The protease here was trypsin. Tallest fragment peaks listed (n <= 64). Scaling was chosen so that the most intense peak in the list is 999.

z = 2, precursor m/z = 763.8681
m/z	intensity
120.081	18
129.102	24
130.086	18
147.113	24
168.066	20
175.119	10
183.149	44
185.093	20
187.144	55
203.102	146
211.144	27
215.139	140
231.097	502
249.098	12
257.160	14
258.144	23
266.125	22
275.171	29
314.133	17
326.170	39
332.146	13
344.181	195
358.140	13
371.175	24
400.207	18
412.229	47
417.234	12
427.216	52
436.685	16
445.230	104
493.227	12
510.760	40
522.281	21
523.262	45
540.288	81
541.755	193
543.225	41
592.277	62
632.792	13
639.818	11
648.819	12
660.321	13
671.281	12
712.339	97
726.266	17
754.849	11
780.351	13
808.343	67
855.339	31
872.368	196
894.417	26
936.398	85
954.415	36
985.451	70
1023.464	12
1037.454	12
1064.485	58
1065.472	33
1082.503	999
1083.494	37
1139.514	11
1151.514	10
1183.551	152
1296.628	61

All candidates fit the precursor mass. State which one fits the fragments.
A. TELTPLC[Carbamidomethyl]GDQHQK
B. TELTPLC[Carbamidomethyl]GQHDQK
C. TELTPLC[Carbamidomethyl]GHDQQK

Result: A, TELTPLC[Carbamidomethyl]GDQHQK.

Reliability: 0.99
Annotation: y1-H2O 129.102, y1-NH3 130.086, y1 147.113, internal-PL-CO 183.149, internal-LT-CO 187.144, a2 203.102, internal-PL 211.144, internal-LT 215.139, b2 231.097, y2-H2O 257.160, y2-NH3 258.144, internal-QH 266.125, y2 275.171, b3-H2O 326.170, b3 344.181, internal-PLC[Carbamidomethyl] 371.175, y3 412.229, a4 417.234, b4-H2O 427.216, y7²⁺ 436.685, b4 445.230, y8²⁺ 493.227, y4-H2O 522.281, y4-NH3 523.262, y4 540.288, y9²⁺ 541.755, internal-PLC[Carbamidomethyl]GD 543.225, y10²⁺ 592.277, y11-H2O²⁺ 639.818, y11²⁺ 648.819, internal-PLC[Carbamidomethyl]GDQ 671.281, y6 712.339, y7-NH3 855.339, y7 872.368, y8 985.451, y9-H2O 1064.485, y9-NH3 1065.472, y9 1082.503, y10 1183.551, y11 1296.628